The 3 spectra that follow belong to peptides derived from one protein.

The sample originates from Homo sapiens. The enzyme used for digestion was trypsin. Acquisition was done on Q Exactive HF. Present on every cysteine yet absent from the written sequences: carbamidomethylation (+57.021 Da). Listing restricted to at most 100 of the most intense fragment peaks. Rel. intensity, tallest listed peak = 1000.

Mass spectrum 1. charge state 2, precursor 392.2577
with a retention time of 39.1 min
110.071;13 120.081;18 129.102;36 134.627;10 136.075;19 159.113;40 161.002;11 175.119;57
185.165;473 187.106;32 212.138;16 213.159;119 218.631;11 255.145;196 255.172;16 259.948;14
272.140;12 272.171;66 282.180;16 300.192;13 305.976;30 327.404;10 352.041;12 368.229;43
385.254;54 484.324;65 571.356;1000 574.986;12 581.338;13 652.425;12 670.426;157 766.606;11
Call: IVSVLPR
Estimated confidence: 0.99
Fragment assignments: {"y5": 571.356, "a2": 185.165, "y2-NH3": 255.145, "y6": 670.426, "b2": 213.159, "y2": 272.171, "y4": 484.324, "y1": 175.119, "y3": 385.254, "y3-NH3": 368.229, "int VS-CO": 159.113, "int VS": 187.106, "b3-H2O": 282.180, "b3": 300.192}

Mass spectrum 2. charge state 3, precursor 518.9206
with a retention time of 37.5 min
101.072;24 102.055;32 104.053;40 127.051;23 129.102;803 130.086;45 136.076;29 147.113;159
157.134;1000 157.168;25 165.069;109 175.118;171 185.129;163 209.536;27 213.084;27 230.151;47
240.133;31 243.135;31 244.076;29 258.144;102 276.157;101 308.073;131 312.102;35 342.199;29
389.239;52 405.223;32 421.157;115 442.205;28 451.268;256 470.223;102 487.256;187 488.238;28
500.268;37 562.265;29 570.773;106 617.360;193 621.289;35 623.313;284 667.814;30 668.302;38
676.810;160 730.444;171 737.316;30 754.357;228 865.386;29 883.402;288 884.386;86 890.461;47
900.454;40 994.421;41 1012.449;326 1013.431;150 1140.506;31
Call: AIETKEEMGDYIR
Estimated confidence: 0.99
Fragment assignments: {"a2": 157.134, "y8": 1012.449, "y7": 883.402, "y5": 623.313, "y3": 451.268, "y6": 754.357, "y1": 175.118, "b2": 185.129, "y11-H2O^2": 676.810, "y9^2": 570.773, "int KE": 258.144, "int TK": 230.151, "y8-H2O": 994.421, "M immonium": 104.053, "y10^2": 621.289, "E immonium": 102.055, "int IE": 243.135, "int KE-H2O": 240.133, "Y immonium": 136.076, "y9-NH3^2": 562.265, "y7-H2O": 865.386, "y7^2": 442.205, "int ETKE": 488.238}

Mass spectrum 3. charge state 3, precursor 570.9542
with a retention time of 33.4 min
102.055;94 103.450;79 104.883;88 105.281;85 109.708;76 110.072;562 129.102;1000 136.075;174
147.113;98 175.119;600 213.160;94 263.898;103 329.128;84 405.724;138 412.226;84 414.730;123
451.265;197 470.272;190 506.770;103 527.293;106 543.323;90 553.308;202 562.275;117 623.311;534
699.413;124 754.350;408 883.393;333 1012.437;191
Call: RAIETKEEMGDYIR
Estimated confidence: 0.99
Fragment assignments: {"y1": 175.119, "y5": 623.311, "y6": 754.350, "y7": 883.393, "b5-H2O": 553.308, "y3": 451.265, "y8": 1012.437, "b4": 470.272, "Y immonium": 136.075, "b7-H2O^2": 405.724, "b6": 699.413, "b7^2": 414.730, "E immonium": 102.055}

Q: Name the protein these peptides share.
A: Coiled-coil domain-containing protein 93 (CCDC93, Q567U6).

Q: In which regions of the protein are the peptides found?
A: IVSVLPR (90-96), RAIETKEEMGDYIR (126-139), AIETKEEMGDYIR (127-139).

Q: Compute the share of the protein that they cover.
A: 3% of the protein: 21 of 631 residues.